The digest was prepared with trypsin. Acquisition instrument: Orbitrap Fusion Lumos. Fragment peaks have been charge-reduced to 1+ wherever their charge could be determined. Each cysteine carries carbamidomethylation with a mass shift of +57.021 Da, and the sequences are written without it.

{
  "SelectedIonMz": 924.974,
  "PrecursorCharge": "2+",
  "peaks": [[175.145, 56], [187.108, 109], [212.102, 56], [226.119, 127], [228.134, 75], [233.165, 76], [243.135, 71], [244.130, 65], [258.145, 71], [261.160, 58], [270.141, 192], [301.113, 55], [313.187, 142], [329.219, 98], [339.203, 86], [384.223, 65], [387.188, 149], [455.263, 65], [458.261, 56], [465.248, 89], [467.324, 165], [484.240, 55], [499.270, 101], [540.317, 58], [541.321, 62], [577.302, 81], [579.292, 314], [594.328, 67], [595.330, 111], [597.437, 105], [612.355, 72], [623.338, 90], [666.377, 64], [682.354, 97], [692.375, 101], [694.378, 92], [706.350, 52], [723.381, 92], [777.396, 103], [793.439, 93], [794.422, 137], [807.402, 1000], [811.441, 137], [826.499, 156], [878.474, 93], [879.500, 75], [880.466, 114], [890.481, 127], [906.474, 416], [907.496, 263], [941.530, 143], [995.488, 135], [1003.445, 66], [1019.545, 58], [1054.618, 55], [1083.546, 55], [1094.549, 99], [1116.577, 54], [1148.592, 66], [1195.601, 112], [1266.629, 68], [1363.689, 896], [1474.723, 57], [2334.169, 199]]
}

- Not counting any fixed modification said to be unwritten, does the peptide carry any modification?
  None.

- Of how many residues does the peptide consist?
  17 amino acid residues.

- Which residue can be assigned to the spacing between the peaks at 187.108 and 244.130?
  With a residue mass of 57.021, glycine (G) matches the gap of 57.022.

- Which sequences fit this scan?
  VSGLEPATVDWAFDLTK (0.99)

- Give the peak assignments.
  [(187.108, "b2"), (226.119, "b3-H2O"), (244.130, "b3"), (258.145, "internal-SGL"), (339.203, "b4-H2O"), (387.188, "internal-SGLE"), (458.261, "y4-H2O"), (484.240, "internal-PATVD"), (623.338, "y5"), (682.354, "y12++"), (694.378, "y6"), (880.466, "y7"), (995.488, "y8"), (1094.549, "y9"), (1195.601, "y10"), (1266.629, "y11"), (1363.689, "y12"), (1474.723, "y13-H2O")]

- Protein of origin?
  N-alpha-acetyltransferase 40 (Naa40, Q8VE10), residues 62 to 78.